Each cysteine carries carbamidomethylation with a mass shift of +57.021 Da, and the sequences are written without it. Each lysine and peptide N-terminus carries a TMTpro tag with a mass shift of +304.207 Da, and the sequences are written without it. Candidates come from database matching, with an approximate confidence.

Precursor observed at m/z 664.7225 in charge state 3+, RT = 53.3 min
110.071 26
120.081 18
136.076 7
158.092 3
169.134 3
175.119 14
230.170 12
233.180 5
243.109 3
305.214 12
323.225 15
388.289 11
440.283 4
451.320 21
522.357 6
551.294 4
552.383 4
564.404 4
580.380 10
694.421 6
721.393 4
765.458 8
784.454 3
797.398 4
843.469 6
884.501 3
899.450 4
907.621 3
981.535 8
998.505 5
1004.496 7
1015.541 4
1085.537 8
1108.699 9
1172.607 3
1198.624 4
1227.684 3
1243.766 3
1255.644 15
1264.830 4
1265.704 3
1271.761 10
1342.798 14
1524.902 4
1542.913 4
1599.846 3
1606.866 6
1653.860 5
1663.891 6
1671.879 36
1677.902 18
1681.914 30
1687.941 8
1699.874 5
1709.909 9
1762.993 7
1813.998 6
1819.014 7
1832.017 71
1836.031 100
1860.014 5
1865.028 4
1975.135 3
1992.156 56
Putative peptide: KGLSNYAVTFQR
Probability correct: 99%
Also possible: -
Mods: only the fixed ones
Chemical formula: C78[13C]14H148N20[15N]4O24
Theoretical neutral mass: 1991.1449 Da
Precursor error: +0.4 ppm
Stretches of unproven order: F10-Q11
Explained peaks: 120.081 = Imm-F, 136.076 = Imm-Y, 158.092 = y1-NH3, 175.119 = y1, 305.214 = cleaved tag, 551.294 = y4, 721.393 = y6, 907.621 = b3, 998.505 = y8, 1085.537 = y9, 1108.699 = b5, 1198.624 = y10, 1243.766 = a6, 1255.644 = y11, 1271.761 = b6, 1342.798 = b7, 1524.902 = b9-H2O, 1542.913 = b9, 1992.156 = precursor

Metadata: The sample material stems from Rattus norvegicus. The sample: material: hippocampus; time: young adult (8 weeks old at start); tmt mix: ethanol gavage and water gavage rats; fraction: 20. The enzyme used for digestion was trypsin. Instrument used: Q Exactive HF.